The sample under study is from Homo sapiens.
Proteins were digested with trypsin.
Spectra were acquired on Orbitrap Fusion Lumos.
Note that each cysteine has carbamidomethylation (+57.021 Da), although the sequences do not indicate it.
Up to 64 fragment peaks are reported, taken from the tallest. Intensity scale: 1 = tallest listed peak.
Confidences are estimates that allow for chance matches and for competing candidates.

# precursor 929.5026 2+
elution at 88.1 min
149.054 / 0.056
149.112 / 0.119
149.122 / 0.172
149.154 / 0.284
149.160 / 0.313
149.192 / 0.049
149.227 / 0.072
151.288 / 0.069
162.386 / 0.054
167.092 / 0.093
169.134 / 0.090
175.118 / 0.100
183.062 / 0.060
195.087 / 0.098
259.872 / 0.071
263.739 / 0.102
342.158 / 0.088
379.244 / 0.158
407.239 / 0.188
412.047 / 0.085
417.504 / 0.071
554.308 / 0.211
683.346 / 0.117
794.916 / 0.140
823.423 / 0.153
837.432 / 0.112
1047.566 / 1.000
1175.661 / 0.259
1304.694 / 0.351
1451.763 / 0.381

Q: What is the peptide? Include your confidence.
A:
1. VLGHFEKPLFLELCR (99%)

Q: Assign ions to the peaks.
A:
internal GH-CO 167.092
y_1 175.118
internal GH 195.087
internal GHF 342.158
a_4 379.244
b_4 407.239
b_5 554.308
b_6 683.346
y_12++ 794.916
y_13++ 823.423
y_6 837.432
y_8 1047.566
y_9 1175.661
y_10 1304.694
y_11 1451.763

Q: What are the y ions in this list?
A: y1, y6, y8, y9, y10, y11, y12 and y13.